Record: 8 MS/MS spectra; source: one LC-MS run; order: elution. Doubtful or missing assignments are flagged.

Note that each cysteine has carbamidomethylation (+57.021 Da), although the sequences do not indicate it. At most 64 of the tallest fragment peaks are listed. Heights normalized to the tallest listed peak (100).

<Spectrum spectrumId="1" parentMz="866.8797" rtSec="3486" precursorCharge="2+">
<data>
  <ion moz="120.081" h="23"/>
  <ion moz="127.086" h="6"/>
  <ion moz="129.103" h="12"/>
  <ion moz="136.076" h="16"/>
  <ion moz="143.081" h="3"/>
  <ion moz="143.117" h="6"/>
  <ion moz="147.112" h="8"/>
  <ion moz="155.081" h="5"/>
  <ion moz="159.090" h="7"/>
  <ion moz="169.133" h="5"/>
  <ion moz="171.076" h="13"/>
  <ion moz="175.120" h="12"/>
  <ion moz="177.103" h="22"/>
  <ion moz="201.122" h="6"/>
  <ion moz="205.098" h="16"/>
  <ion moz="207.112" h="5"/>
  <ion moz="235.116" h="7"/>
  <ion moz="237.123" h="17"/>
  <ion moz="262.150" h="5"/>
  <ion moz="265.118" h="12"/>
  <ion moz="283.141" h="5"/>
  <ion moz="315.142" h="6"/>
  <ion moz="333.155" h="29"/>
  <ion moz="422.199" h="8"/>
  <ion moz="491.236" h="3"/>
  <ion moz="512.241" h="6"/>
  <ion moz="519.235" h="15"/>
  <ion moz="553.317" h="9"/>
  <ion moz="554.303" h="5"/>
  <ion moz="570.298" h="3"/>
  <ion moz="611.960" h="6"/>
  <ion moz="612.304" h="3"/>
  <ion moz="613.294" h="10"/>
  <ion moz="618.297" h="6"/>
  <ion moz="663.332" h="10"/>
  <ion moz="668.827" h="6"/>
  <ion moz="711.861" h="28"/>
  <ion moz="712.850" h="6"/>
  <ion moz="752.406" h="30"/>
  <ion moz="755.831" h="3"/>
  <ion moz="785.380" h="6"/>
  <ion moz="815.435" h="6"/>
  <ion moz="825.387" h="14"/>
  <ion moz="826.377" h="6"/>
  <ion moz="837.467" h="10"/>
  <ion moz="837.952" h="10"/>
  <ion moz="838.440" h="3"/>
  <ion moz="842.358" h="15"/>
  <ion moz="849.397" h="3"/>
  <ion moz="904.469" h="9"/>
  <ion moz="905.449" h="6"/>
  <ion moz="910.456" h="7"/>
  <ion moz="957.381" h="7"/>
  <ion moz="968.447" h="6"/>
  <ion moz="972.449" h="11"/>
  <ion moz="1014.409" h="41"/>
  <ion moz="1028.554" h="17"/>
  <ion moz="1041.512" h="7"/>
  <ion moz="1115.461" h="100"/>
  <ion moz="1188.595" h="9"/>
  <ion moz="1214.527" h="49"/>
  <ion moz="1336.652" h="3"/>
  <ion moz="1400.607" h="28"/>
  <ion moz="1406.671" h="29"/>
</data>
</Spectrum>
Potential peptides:
  GFQWVTGDNN[Deamidated]TSYSR, 60%
  GFQWVTGDN[Deamidated]NTSYSR, 35%
Annotated peaks for the leading candidate: 120.081 = imm. F | 136.076 = imm. Y | 159.090 = imm. W | 175.120 = y1 | 177.103 = a2 | 201.122 = int. VT | 205.098 = b2 | 262.150 = y2 | 315.142 = b3-H2O | 333.155 = b3 | 491.236 = a4 | 512.241 = y4 | 519.235 = b4 | 613.294 = y5 | 618.297 = b5 | 755.831 = y13-H2O^2+ | 842.358 = y7 | 957.381 = y8 | 1014.409 = y9 | 1115.461 = y10 | 1214.527 = y11 | 1400.607 = y12

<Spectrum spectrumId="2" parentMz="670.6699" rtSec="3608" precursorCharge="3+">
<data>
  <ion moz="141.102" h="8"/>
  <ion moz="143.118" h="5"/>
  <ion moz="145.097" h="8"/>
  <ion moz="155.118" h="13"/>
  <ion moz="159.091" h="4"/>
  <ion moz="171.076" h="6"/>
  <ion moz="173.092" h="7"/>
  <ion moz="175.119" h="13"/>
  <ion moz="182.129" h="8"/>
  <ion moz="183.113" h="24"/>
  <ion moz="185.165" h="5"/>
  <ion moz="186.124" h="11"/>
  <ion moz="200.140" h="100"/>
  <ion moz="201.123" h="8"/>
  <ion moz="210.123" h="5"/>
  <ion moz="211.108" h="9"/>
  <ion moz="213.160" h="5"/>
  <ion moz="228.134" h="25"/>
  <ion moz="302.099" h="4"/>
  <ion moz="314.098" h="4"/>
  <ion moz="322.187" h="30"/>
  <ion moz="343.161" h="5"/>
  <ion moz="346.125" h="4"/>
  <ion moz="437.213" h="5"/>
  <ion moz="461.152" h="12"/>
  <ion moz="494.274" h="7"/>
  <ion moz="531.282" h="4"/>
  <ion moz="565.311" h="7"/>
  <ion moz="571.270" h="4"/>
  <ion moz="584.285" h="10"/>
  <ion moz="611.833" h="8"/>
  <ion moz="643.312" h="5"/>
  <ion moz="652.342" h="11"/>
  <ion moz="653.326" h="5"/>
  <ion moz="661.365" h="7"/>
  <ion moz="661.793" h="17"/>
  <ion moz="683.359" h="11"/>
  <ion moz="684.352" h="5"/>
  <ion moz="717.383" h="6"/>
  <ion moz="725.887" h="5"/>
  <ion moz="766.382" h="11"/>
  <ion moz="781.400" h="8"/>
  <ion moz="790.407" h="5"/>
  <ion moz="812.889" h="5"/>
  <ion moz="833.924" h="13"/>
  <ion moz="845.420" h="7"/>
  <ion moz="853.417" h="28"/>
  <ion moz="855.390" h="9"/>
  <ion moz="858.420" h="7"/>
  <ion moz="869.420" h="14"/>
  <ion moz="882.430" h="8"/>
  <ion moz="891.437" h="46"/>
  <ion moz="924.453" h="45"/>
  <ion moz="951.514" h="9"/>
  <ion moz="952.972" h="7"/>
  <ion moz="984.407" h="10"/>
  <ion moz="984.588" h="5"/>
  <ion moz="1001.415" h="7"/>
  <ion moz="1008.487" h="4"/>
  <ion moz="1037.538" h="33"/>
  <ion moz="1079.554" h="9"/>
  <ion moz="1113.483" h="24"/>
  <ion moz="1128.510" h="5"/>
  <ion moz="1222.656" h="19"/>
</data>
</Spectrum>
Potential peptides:
  NIDSEEVGKIASNSATAFR via the M+1 peak, 90%
Calculated monoisotopic mass: 2007.9861 Da | Cleavages seen: 15 of 18
Annotated peaks: 145.097 = int. AT-CO | 173.092 = int. AT | 175.119 = y1 | 186.124 = int. GK | 200.140 = a2 | 210.123 = b2-H2O | 211.108 = b2-NH3 | 228.134 = b2 | 322.187 = y2 | 343.161 = b3 | 346.125 = int. SEE | 461.152 = int. DSEE | 494.274 = y4 | 565.311 = y5 | 611.833 = y12^2+ | 652.342 = y6 | 661.365 = y13^2+ | 725.887 = y14^2+ | 766.382 = y7 | 781.400 = y15-H2O^2+ | 790.407 = y15^2+ | 833.924 = y16^2+ | 853.417 = y8 | 882.430 = y17-H2O^2+ | 891.437 = y17^2+ | 924.453 = y9 | 1037.538 = y10 | 1222.656 = y12

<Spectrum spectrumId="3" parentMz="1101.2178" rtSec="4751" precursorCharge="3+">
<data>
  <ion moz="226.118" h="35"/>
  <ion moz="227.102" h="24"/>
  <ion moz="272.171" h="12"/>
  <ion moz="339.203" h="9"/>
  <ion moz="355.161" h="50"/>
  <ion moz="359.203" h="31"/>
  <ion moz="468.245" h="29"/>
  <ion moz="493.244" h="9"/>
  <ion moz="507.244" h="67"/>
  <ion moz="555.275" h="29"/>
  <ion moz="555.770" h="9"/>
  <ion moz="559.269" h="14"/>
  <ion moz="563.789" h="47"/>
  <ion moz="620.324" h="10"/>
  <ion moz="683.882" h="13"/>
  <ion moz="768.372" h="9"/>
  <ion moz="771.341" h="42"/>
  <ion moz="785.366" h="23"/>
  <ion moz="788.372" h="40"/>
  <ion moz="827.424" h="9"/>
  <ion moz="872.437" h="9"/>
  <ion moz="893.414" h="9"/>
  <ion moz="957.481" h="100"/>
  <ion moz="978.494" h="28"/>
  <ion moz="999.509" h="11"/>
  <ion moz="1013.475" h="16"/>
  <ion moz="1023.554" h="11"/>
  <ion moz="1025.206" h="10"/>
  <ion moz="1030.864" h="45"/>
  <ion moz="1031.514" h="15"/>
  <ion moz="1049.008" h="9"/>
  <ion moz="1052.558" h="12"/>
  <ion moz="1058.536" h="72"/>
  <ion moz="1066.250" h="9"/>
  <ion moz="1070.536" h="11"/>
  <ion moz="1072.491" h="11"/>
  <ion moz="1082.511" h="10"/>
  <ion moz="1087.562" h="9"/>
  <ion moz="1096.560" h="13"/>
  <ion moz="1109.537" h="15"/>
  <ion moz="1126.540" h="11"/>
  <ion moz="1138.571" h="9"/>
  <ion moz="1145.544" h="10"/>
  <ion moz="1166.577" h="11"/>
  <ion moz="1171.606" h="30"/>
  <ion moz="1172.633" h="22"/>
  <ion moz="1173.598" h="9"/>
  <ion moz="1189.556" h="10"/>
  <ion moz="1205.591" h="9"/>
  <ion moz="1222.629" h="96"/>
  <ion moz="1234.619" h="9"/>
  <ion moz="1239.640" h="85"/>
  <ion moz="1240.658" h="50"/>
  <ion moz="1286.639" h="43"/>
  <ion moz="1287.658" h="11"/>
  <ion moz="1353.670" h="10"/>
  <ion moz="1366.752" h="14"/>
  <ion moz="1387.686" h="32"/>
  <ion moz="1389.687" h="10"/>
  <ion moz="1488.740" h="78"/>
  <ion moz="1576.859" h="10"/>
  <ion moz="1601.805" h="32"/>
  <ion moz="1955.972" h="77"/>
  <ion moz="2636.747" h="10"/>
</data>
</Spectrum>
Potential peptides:
  [Carbamyl]-M[Oxidation]QHLNPDPQLIPEQITTDITPECLVSPR, 90%
Calculated monoisotopic mass: 3300.6119 Da | Precursor mass error: +6.0 ppm | Cleavages seen: 10 of 27
Annotated peaks: 272.171 = y2 | 339.203 = int. PQL | 355.161 = int. PEQ | 359.203 = y3 | 468.245 = int. IPEQ | 957.481 = y8 | 978.494 = y17^2+ | 1058.536 = y9 | 1171.606 = y10 | 1286.639 = y11 | 1387.686 = y12 | 1488.740 = y13 | 1601.805 = y14 | 1955.972 = y17

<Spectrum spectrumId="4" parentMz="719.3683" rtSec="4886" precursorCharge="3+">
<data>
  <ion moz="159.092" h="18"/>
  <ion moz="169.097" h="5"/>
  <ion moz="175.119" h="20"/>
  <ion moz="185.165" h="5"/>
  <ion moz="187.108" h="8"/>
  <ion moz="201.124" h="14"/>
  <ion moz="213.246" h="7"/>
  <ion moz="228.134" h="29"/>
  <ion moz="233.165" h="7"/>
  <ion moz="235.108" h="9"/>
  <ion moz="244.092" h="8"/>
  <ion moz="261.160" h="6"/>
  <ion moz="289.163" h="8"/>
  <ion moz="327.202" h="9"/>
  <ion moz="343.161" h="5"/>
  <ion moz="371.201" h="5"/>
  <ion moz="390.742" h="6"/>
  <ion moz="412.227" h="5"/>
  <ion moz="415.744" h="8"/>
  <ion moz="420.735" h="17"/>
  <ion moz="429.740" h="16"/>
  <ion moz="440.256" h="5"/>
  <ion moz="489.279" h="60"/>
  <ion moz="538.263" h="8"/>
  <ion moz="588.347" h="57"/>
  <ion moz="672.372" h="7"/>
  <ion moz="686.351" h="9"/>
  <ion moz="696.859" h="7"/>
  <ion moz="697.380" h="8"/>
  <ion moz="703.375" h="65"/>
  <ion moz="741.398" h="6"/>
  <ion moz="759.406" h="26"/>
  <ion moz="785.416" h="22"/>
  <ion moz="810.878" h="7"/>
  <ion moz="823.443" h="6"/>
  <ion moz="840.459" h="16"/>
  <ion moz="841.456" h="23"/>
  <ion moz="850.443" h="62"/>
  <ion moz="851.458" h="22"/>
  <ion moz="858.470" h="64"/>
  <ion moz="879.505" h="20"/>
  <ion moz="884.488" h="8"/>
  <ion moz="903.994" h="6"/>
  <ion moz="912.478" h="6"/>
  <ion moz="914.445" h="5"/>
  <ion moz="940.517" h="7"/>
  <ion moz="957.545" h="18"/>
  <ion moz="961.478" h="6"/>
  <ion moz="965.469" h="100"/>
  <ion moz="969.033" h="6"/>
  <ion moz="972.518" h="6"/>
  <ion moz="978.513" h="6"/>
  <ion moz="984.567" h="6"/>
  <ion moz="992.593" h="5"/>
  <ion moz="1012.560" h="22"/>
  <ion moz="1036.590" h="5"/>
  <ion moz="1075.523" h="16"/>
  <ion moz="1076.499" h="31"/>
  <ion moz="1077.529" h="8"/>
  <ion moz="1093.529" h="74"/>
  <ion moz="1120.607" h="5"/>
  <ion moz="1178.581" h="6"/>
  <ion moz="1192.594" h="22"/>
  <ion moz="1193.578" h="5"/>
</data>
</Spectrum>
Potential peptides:
  [Acetyl]-M[Oxidation]KEFLASVVQDFDVSLNR, 90%
Calculated monoisotopic mass: 2155.0620 Da | Precursor mass error: +9.8 ppm | Cleavages seen: 9 of 17
Annotated peaks: 169.097 = int. SV-H2O | 175.119 = y1 | 187.108 = int. SV | 201.124 = int. SL | 228.134 = int. VQ | 233.165 = int. FL-CO | 244.092 = int. QD | 261.160 = int. FL | 289.163 = y2 | 327.202 = int. VVQ | 343.161 = int. VQD | 489.279 = y4 | 538.263 = y9-H2O^2+ | 588.347 = y5 | 686.351 = y6-NH3 | 703.375 = y6 | 850.443 = y7 | 965.469 = y8 | 1075.523 = y9-H2O | 1076.499 = y9-NH3 | 1093.529 = y9 | 1192.594 = y10

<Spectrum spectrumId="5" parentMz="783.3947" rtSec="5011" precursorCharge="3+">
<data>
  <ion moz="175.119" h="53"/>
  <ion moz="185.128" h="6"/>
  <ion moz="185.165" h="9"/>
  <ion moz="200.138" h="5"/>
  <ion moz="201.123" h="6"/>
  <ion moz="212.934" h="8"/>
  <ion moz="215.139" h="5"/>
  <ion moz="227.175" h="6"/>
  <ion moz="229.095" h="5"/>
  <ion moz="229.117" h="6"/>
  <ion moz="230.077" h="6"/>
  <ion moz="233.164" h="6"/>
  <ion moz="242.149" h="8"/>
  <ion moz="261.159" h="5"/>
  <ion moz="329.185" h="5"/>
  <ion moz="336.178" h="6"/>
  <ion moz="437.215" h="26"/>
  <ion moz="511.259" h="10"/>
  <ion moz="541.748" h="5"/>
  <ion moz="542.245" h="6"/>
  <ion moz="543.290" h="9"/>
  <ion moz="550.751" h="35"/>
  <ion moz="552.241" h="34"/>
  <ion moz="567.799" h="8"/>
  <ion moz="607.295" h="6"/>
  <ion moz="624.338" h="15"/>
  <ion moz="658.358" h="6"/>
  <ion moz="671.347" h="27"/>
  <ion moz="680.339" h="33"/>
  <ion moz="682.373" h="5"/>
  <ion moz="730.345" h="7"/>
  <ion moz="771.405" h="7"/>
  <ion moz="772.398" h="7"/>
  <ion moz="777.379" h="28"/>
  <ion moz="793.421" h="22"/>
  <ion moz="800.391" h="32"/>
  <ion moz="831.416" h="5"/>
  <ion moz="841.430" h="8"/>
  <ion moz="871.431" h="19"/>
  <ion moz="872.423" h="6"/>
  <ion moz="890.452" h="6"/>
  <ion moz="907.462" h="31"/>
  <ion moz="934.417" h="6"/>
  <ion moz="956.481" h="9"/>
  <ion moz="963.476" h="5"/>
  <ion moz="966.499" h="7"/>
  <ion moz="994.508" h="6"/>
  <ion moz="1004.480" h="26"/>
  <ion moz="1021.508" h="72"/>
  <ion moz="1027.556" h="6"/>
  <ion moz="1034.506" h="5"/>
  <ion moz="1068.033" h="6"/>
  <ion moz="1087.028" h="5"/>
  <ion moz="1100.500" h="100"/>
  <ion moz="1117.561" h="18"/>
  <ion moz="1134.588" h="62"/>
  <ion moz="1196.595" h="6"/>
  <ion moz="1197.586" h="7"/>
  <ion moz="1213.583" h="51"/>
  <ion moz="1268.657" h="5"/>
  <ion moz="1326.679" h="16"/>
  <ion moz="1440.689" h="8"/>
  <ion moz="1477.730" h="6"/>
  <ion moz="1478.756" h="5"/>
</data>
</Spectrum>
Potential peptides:
  GRDTLQEANDILNNLKDFDR via the M+1 peak, 90%
Calculated monoisotopic mass: 2346.1564 Da | Cleavages seen: 13 of 19
Annotated peaks: 175.119 = y1 | 201.123 = int. DI-CO | 215.139 = int. TL | 227.175 = int. IL | 229.095 = int. NN | 229.117 = int. DI | 230.077 = int. ND | 242.149 = int. LQ | 336.178 = b6^2+ | 437.215 = y3 | 511.259 = y8^2+ | 541.748 = b10-H2O^2+ | 542.245 = b10-NH3^2+ | 543.290 = b5 | 550.751 = b10^2+ | 552.241 = y4 | 567.799 = y9^2+ | 607.295 = b11^2+ | 624.338 = y10^2+ | 671.347 = b6 | 680.339 = y5 | 772.398 = a7 | 777.379 = p-NH3^3+ | 793.421 = y6 | 800.391 = b7 | 871.431 = b8 | 907.462 = y7 | 1004.480 = y8-NH3 | 1021.508 = y8 | 1087.028 = b19^2+ | 1100.500 = b10 | 1117.561 = y9-NH3 | 1134.588 = y9 | 1213.583 = b11 | 1326.679 = b12

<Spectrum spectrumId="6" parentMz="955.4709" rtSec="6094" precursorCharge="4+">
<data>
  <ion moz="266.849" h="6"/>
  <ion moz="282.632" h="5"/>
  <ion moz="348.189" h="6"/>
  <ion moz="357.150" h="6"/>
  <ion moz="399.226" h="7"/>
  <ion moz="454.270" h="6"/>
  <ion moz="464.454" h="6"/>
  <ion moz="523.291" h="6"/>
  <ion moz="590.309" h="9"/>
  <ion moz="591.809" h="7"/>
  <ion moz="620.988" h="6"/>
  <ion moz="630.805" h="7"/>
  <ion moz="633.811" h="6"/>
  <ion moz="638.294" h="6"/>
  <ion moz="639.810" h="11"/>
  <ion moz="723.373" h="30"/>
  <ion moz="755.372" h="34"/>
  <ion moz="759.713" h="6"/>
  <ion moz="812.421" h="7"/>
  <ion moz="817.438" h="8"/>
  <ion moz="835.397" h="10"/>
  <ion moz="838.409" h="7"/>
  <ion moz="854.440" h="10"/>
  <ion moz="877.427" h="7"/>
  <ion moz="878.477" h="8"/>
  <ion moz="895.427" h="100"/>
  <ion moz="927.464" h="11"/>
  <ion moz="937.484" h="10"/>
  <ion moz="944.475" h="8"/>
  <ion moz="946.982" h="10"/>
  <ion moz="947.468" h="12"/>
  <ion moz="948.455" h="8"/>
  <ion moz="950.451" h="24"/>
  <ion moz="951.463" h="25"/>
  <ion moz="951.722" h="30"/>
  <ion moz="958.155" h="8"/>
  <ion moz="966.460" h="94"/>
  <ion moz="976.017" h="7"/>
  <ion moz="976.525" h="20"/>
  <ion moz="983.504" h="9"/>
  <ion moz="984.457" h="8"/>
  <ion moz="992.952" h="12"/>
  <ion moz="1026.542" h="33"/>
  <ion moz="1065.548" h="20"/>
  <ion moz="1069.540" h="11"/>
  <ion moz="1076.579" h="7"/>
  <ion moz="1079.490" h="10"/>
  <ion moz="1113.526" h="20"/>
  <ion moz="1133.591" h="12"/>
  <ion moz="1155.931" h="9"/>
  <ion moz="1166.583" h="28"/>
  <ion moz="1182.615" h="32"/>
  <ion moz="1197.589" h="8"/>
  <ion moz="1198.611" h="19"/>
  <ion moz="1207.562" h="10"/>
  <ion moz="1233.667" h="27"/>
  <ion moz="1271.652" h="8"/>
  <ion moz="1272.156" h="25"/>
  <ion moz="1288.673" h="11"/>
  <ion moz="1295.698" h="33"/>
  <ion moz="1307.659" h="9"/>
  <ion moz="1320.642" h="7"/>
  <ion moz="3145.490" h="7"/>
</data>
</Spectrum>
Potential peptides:
  NNQIDHIDEKAFENVTDLQWLILDHNLLENSK, 90%
Calculated monoisotopic mass: 3817.8911 Da | Precursor mass error: -9.6 ppm | Cleavages seen: 15 of 31
Annotated peaks: 348.189 = y3 | 357.150 = b3 | 590.309 = y5 | 591.809 = y10^2+ | 630.805 = b11-H2O^2+ | 639.810 = b11^2+ | 817.438 = y7 | 835.397 = b7 | 937.484 = y8-NH3 | 950.451 = b8 | 951.463 = b8 iso1 | 976.017 = y16^2+ | 1026.542 = y17^2+ | 1069.540 = y9 | 1079.490 = b9 | 1182.615 = y10 | 1197.589 = y30^3+ | 1207.562 = b10 | 1295.698 = y11

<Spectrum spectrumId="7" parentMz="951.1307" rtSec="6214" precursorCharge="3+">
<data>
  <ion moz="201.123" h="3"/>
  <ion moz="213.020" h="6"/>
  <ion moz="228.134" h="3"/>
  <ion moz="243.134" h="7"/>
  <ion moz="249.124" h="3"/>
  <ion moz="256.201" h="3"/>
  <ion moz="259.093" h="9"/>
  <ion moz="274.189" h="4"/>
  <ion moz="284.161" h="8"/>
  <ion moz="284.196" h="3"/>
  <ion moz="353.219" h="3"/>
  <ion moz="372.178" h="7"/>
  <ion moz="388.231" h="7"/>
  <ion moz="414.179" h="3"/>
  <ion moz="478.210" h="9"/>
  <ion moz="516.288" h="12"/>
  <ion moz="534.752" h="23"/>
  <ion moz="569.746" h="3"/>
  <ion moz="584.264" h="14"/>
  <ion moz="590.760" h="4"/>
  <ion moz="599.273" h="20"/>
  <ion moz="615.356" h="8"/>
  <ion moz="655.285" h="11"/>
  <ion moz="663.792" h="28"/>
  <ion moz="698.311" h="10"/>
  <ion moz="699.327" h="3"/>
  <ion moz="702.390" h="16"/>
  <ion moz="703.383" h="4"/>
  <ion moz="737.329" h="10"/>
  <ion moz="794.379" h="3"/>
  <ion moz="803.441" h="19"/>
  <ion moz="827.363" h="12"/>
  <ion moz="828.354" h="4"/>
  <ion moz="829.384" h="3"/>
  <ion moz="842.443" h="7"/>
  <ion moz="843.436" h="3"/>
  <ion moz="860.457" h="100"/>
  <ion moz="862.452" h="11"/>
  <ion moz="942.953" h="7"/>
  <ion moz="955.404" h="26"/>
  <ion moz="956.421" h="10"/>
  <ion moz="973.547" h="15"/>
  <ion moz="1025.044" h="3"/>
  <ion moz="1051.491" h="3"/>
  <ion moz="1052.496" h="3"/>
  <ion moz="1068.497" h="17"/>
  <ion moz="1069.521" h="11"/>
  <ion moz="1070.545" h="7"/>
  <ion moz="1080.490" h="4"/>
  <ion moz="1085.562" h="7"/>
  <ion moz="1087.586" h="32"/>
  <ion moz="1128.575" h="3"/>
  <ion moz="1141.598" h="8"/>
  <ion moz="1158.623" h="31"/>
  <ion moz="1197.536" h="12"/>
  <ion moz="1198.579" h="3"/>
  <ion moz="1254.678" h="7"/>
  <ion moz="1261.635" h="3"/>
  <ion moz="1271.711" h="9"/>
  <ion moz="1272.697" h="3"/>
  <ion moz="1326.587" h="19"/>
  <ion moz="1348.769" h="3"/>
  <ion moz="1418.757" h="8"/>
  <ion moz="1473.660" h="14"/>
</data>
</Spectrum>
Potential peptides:
  [Carbamyl]-M[Oxidation]GSENLNEQLEEFLANIGTSVQNVR, 90%
Calculated monoisotopic mass: 2850.3454 Da | Precursor mass error: +8.7 ppm | Cleavages seen: 12 of 24
Annotated peaks: 228.134 = int. NL | 243.134 = int. LE | 259.093 = int. EE | 274.189 = y2 | 372.178 = int. LEE | 388.231 = y3 | 516.288 = y4 | 615.356 = y5 | 702.390 = y6 | 803.441 = y7 | 842.443 = y8-H2O | 843.436 = y8-NH3 | 860.457 = y8 | 973.547 = y9 | 1070.545 = y10-NH3 | 1087.586 = y10 | 1128.575 = y20-H2O^2+ | 1141.598 = y11-NH3 | 1158.623 = y11 | 1254.678 = y12-NH3 | 1271.711 = y12 | 1418.757 = y13

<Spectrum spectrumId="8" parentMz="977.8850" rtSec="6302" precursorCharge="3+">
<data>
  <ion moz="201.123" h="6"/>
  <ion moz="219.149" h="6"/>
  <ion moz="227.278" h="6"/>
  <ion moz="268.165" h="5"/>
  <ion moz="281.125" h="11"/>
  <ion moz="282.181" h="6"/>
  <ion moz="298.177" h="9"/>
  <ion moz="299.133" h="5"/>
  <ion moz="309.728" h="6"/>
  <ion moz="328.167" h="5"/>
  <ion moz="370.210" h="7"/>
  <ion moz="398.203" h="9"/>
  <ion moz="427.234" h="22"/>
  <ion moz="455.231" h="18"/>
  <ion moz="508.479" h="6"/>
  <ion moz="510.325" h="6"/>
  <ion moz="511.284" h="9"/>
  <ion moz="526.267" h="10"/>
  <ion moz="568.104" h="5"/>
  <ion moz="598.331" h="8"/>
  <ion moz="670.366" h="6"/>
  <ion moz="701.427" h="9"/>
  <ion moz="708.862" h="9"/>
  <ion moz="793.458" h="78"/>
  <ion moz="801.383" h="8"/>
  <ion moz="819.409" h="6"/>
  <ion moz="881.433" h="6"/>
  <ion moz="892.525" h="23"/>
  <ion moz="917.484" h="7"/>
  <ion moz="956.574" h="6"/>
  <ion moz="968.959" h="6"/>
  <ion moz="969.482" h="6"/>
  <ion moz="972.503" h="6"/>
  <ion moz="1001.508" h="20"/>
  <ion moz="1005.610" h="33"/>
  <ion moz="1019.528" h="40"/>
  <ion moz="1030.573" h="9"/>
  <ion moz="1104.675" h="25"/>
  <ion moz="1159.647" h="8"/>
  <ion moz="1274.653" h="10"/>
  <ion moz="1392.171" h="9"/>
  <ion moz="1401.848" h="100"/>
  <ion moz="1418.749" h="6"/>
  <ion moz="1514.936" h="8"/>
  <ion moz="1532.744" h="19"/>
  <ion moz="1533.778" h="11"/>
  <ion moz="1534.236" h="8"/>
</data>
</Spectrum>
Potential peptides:
  EPFVAQFSLPSNVLPSLVLVPLHTTPK via the M+1 peak, 90%
Calculated monoisotopic mass: 2929.6317 Da | Cleavages seen: 8 of 26
Annotated peaks: 201.123 = int. SL | 281.125 = int. PSN-H2O | 298.177 = int. SLP | 299.133 = int. PSN | 398.203 = int. PSNV | 455.231 = b4-H2O | 511.284 = int. PSNVL | 526.267 = b5-H2O | 701.427 = y13^2+ | 793.458 = y7 | 801.383 = b7-H2O | 819.409 = b7 | 892.525 = y8 | 956.574 = y18^2+ | 1001.508 = b9-H2O | 1005.610 = y9 | 1019.528 = b9 | 1104.675 = y10 | 1401.848 = y13 | 1514.936 = y14

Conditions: Species: Homo sapiens. Conditions of this sample: material: lung tissue; clinical group: adjacent non-malignant lung tissue; method: nanoLC-MS/MS, Q Exactive Plus, data-dependent, label-free. The proteins had been digested by trypsin. Fragmentation was carried out by HCD.